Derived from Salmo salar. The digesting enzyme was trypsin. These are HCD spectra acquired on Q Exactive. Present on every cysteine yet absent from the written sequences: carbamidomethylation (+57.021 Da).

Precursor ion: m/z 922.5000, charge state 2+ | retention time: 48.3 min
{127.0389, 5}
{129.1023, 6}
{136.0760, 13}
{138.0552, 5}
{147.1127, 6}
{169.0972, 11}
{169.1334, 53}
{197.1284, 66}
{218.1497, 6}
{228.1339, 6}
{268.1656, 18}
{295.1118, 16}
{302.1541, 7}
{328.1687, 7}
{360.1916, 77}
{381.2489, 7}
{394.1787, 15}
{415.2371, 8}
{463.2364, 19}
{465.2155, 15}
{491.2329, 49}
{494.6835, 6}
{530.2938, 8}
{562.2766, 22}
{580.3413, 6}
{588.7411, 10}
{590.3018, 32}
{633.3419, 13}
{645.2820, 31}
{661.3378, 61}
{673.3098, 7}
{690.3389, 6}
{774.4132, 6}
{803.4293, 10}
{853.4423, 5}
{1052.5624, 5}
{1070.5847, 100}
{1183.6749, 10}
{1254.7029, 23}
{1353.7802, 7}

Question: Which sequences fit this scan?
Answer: PVYMVAIPAVIQAGSEAK
Estimated probability: 99%

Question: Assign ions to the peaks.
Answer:
129.1023  y1-H2O
136.0760  immonium Y
147.1127  y1
169.0972  internal PA
169.1334  a2
197.1284  b2
218.1497  y2
268.1656  internal PAV
295.1118  internal YM
302.1541  internal MVA
360.1916  b3
381.2489  internal VAIP
394.1787  internal VYM
415.2371  internal MVAI
463.2364  a4
465.2155  internal YMVA
491.2329  b4
562.2766  y6
580.3413  internal PAVIQA
590.3018  b5
633.3419  a6
661.3378  b6
673.3098  y7-NH3
690.3389  y7
774.4132  b7
803.4293  y8
1052.5624  y11-H2O
1070.5847  y11
1183.6749  y12
1254.7029  y13

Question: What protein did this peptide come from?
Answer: Alpha-2-macroglobulin (LOC106612537, A0ABM3FAY5), residues 29 to 46 (not unique: other genes encoding it, 5).